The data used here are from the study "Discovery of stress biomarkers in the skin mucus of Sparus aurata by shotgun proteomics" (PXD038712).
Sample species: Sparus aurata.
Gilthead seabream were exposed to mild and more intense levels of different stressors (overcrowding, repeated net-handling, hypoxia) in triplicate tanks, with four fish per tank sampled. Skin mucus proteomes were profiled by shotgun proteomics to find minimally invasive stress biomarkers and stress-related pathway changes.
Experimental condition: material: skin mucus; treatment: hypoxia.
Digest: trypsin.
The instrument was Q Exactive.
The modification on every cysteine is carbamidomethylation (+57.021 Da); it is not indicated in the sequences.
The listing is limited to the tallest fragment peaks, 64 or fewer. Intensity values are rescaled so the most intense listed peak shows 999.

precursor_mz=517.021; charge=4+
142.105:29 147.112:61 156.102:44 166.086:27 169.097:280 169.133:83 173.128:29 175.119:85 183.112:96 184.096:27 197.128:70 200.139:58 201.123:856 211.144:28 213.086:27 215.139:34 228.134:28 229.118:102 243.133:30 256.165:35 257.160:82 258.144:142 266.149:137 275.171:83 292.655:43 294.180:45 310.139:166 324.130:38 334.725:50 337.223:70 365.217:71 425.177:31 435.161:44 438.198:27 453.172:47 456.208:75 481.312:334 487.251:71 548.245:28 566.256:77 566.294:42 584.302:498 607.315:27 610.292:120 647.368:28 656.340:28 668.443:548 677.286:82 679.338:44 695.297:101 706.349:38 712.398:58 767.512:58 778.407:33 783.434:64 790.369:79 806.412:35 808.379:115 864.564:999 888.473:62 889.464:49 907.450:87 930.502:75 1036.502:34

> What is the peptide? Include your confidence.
{"DLEGEHIEIVFAKPPDQK": "firm, 99%"}

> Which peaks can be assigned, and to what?
y1 147.112; y2 275.171; y4 487.251; y5 584.302; y5^2 292.655; y6 712.398; y7 783.434; y8 930.502; b2 229.118; y2-H2O 257.160; y2-NH3 258.144; y5-H2O 566.294; a2 201.123; internal PPD 310.139; internal GEH 324.130; internal PPDQ 438.198; internal EGEH 453.172

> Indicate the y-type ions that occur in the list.
y1, y2, y4, y5, y6, y7 and y8.

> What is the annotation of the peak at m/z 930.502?
The m/z 930.502 peak is y8, meaning the last 8 residues (FAKPPDQK), charge 1+.

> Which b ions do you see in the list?
b2.